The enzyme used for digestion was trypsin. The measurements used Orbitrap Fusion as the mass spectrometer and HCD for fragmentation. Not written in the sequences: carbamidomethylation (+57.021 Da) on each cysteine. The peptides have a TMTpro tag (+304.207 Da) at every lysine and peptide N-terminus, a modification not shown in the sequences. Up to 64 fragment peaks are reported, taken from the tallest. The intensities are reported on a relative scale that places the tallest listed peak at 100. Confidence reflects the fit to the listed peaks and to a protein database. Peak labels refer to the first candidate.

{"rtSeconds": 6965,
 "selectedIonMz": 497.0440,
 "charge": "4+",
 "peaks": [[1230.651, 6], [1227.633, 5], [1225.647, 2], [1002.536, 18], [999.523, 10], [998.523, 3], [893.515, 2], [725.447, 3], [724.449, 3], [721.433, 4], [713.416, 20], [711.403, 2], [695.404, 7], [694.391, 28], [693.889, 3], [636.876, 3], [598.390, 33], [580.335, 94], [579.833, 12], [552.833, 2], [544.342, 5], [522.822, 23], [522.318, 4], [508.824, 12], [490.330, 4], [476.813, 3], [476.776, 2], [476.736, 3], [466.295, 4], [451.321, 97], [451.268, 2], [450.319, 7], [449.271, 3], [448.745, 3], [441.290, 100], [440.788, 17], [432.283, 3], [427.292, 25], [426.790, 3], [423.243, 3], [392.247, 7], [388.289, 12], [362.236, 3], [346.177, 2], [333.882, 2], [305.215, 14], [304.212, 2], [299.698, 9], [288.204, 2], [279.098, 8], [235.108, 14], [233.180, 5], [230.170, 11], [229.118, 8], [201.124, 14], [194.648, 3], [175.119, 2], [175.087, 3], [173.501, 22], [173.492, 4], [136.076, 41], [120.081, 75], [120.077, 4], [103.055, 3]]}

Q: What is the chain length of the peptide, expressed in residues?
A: Length: 9 residues.

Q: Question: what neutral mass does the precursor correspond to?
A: Evaluating 4 × (m/z − 1.00728) gives 1984.147 Da.

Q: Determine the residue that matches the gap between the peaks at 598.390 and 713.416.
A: The separation is 115.026, consistent with aspartate (D) at residue mass 115.027.

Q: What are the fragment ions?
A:
  451.321 y1+ +K
  598.390 y2+ +F
  299.698 y2++
  713.416 y3+ +D
  392.247 b1+ +S
  449.271 b2+ +G
  441.290 b3++ +K
  522.822 b4++ +Y
  580.335 b5++ +D
  636.876 b6++ +L
  694.391 b7++ +D
  695.404 y3-H2O+
  432.283 b3-H2O++
  201.124 internal DL-CO
  229.118 internal DL
  279.098 internal YD
  490.330 internal GK
  711.403 internal KYD
  120.081 imm. F
  136.076 imm. Y
  305.215 tag ion

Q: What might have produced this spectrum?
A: SGKYDLDFK
Reliability: firm, 99%
Lower-ranked matches: none

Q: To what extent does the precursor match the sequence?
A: Calculated m/z 497.0436 implies an error of +0.9 ppm.